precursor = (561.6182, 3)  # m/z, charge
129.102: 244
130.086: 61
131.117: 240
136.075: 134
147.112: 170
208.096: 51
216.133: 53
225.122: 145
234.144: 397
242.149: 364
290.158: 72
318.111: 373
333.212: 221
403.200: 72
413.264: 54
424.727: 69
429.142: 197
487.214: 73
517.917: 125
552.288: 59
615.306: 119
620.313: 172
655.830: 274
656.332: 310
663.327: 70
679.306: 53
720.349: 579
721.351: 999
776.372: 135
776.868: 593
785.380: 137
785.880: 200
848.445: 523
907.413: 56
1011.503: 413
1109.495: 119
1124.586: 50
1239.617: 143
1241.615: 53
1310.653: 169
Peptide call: IQMADLYKGNTDVSK
Match probability: 0.99
Elemental formula: C72H119N19O25S
Error: -1.0 ppm
Explained intensity: 84%
Bonds covered: 12 of 14
Organism: Spironucleus salmonicida
Observed mass: 1681.833 Da
Order not shown by the fragments: N10-D12
Interpreted peaks: 721.35 is y13^2, 776.87 is y14-17^2, 720.35 is y7, 848.45 is y8, 1011.50 is y9, 234.14 is y2, 318.11 is internal MAD, 242.15 is b2, 656.33 is y12^2+i, 655.83 is y12^2, 129.10 is y1-18, 333.21 is y3, 785.88 is y14^2+i, 620.31 is y11^2, 147.11 is y1, 1310.65 is y12, 225.12 is b2-17, 1239.62 is y11, 785.38 is y14^2, 776.37 is y14-18^2, 136.08 is imm(Y), 663.33 is y6, 424.73 is y8^2, 130.09 is y1-17, 216.13 is y2-18, 1124.59 is y10

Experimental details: The sample was obtained from Spironucleus salmonicida. Recorded for this sample: extract: native anti-HA co-immunoprecipitation eluate. Protease used: trypsin. These spectra were measured on Orbitrap Fusion Lumos.